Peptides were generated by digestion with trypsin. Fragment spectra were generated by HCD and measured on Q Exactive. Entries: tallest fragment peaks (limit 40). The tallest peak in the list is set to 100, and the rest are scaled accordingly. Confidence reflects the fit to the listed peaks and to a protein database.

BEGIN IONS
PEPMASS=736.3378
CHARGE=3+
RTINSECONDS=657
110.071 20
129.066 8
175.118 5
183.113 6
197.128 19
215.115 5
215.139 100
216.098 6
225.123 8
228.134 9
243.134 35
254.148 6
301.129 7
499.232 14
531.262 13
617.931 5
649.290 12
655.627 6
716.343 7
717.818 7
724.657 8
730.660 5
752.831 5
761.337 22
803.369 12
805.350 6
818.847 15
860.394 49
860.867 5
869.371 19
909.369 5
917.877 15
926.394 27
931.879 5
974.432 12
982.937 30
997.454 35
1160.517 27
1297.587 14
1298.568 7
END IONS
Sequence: EILNTDSHHYHGSNAGNQGR, 99%
Calculated monoisotopic mass: 2205.9900 Da
Mass error: +0.7 ppm
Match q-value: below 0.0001
Observed mass: 2205.992 Da
Order not fixed by the main ion series: E1-I2, N14-A15, G16-G19
Interpreted peaks:
mz,ion
175.118,y1
531.262,y5
716.343,y7
803.369,y8
860.394,y9
997.454,y10
499.232,y10^2
1160.517,y11
649.290,y12^2
717.818,y13^2
761.337,y14^2
818.847,y15^2
869.371,y16^2
926.394,y17^2
617.931,y17^3
982.937,y18^2
655.627,y18^3
243.134,b2
215.115,y2-NH3
860.867,y16-NH3^2
917.877,y17-NH3^2
974.432,y18-NH3^2
225.123,b2-H2O
215.139,a2
730.660,p-NH3^3
129.066,internal AG
216.098,internal NT
228.134,internal LN
301.129,internal HY
110.071,imm H